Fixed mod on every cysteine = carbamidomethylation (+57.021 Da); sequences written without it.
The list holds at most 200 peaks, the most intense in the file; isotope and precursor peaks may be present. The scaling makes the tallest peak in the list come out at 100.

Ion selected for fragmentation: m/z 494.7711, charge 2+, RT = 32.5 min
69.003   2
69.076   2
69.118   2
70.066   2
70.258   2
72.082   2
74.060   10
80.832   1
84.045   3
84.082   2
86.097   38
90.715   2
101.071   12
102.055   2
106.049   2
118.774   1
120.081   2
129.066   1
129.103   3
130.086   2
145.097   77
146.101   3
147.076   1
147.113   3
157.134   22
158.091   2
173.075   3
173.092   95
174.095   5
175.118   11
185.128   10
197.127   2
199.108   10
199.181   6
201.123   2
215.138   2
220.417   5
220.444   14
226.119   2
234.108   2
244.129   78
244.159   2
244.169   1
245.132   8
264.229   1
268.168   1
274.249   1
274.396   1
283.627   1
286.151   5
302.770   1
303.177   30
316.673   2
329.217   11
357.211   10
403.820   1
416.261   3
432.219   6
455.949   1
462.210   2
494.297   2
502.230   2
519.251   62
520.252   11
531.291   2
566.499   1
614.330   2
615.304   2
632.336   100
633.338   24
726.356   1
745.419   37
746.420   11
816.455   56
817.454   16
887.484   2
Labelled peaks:
| m/z | ion |
|---|---|
| 74.06 | a1+ |
| 84.05 | imm E-H2O |
| 86.10 | imm L/I |
| 101.07 | imm Q |
| 102.06 | imm E |
| 145.10 | a2+ |
| 146.10 | a2+ 13C |
| 157.13 | int(AI-CO) |
| 158.09 | y1-NH3+ |
| 173.09 | b2+ |
| 174.10 | b2+ 13C |
| 175.12 | y1+ |
| 185.13 | int(AI) |
| 201.12 | int(IS) |
| 226.12 | b3-H2O+ |
| 244.13 | b3+ |
| 245.13 | b3+ 13C |
| 286.15 | y2-NH3+ |
| 303.18 | y2+ |
| 316.67 | y5++ |
| 329.22 | a4+ |
| 357.21 | b4+ |
| 432.22 | y3+ |
| 502.23 | y4-NH3+ |
| 519.25 | y4+ |
| 520.25 | y4+ 13C |
| 614.33 | y5-H2O+ |
| 615.30 | y5-NH3+ |
| 632.34 | y5+ |
| 633.34 | y5+ 13C |
| 745.42 | y6+ |
| 746.42 | y6+ 13C |
| 816.46 | y7+ |
| 817.45 | y7+ 13C |
Suggested sequence: TAAIISEQR
Chance of being right: 90%
Monoisotopic mass: 987.5349 Da; Precursor error: -7.3 ppm; Share of listed intensity explained: 88%; Protein: Cuticular protein 100A (Cpr100A, Q9VA32); Protein's organism: Drosophila melanogaster; Precursor neutral mass: 987.528 Da; Order not fixed by the main ion series: T1-A2

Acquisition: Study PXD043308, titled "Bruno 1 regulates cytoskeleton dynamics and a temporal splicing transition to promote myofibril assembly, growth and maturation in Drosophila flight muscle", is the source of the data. Sampled organism(s): Drosophila melanogaster. Experimental condition: material: flight muscle. Enzyme used for proteolysis: trypsin. The fragmentation method was HCD, and the measurements were made on Q Exactive HF.